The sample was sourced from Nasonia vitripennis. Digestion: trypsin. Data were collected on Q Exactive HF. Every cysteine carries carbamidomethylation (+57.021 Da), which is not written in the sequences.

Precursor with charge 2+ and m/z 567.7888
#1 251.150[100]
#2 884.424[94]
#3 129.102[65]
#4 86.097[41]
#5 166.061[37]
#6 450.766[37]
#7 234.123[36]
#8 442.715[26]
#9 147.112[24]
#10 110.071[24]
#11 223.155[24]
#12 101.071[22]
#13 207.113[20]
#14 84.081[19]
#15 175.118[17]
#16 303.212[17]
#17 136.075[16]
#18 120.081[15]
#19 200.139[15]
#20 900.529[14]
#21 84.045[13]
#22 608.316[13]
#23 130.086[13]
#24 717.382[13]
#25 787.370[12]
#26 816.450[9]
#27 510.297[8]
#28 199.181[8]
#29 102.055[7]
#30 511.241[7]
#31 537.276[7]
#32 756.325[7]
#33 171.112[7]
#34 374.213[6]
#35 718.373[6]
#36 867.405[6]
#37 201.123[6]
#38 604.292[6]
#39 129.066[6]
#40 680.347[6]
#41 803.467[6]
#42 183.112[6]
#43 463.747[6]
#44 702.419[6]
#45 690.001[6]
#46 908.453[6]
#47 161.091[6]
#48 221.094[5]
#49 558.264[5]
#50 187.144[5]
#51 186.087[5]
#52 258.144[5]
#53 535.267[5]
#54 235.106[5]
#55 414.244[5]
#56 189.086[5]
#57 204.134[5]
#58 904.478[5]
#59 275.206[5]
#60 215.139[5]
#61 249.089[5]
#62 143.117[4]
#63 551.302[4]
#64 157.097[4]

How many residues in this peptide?
10 residues long.

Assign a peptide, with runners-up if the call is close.
LHPPENGWGK
Probability: 0.99

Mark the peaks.
251.150 is b(2); 884.424 is y(8); 129.102 is y(1)-18; 86.097 is Imm-L/I; 442.715 is y(8)^2; 147.112 is y(1); 110.071 is Imm-H; 223.155 is a(2); 84.081 is Imm-K-17; 84.045 is Imm-E-18; 130.086 is y(1)-17; 787.370 is y(7); 102.055 is Imm-E; 511.241 is y(9)^2; 867.405 is y(8)-17; 204.134 is y(2)
Likely co-fragmented peptide: LLEVEHPAAR (2+, m/z 567.82): 175.118 is y(1); 414.244 is y(4); 551.302 is y(5); 680.347 is y(6); 908.453 is y(8)